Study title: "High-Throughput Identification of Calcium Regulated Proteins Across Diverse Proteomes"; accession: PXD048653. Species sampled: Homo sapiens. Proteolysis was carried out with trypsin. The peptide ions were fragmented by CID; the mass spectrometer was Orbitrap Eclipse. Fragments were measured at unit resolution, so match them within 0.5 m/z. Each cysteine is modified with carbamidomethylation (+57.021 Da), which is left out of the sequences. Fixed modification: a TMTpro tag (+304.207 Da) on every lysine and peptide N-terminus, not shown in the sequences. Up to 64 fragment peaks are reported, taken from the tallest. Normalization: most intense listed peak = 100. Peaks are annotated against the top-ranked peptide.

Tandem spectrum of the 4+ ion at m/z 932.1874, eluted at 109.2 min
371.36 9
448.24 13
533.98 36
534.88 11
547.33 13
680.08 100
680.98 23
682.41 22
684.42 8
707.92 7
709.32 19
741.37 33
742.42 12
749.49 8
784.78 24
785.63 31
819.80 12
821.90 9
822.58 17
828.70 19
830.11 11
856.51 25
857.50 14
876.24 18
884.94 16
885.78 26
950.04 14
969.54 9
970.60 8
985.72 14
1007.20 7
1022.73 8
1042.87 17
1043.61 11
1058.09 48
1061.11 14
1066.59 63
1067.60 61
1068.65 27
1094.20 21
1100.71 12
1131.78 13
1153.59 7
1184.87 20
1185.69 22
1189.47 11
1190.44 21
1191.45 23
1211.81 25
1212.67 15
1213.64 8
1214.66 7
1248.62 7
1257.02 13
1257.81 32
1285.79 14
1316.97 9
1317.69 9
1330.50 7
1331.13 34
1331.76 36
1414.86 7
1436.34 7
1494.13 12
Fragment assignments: 448.24 (y(3)); 547.33 (y(4)); 684.42 (y(5)); 741.37 (y(6)); 371.36 (y(6)^2); 856.51 (y(7)); 969.54 (y(8)); 1066.59 (y(9)); 533.98 (y(9)^2); 821.90 (y(14)^2); 709.32 (b(3)); 680.08 (b(6)^2); 828.70 (b(9)^2); 884.94 (b(10)^2); 1042.87 (b(13)^2); 1257.02 (b(17)^2); 1184.87 (y(21)^2 or b(26)^3); 742.42 (y(6) M+1); 857.50 (y(7) M+1)
Proposed sequence: CEDCGKPLSIEADDN[-17.0265]GCFPLDGHVLCR, probability 0.70
Observed mass: 3724.720 Da